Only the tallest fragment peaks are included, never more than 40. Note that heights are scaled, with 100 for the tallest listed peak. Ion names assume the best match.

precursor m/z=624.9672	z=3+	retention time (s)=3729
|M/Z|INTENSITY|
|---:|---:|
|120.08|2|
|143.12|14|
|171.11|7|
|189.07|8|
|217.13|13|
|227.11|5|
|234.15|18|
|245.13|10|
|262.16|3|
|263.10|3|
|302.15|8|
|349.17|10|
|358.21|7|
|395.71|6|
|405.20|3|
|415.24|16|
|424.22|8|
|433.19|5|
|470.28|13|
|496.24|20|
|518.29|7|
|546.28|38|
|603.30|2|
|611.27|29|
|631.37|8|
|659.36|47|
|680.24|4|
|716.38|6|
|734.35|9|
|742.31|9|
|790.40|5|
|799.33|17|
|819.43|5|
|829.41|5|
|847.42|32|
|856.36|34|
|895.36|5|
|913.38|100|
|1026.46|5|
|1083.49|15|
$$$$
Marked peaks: 234.15 y2; 349.17 y3; 496.24 y4; 611.27 y5; 742.31 y6; 799.33 y7; 856.36 y8; 913.38 y9; 1026.46 y10; 1083.49 y11; 245.13 b2; 358.21 b3; 415.24 b4; 546.28 b5; 659.36 b6; 790.40 b7; 847.42 b8; 895.36 y9-H2O; 829.41 b8-H2O; 217.13 a2; 518.29 a5; 631.37 a6; 819.43 a8; 143.12 LG-CO internal; 171.11 LG internal; 189.07 GM internal; 263.10 DF internal; 302.15 LGM internal; 120.08 immonium F
First choice: PFLGMIMGLGGGMDFDSK
Probability: 99%
Mods: none; Mass error: +9.5 ppm; Explained intensity: 89%; Protein: NAD-dependent protein deacetylase sirtuin-2 (SIRT2, Q8IXJ6); Residues: 295-312; Taxon: Homo sapiens; Order not fixed by the main ion series: P1-F2, S17-K18

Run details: The sample analysed here came from Homo sapiens. Fragmentation: HCD.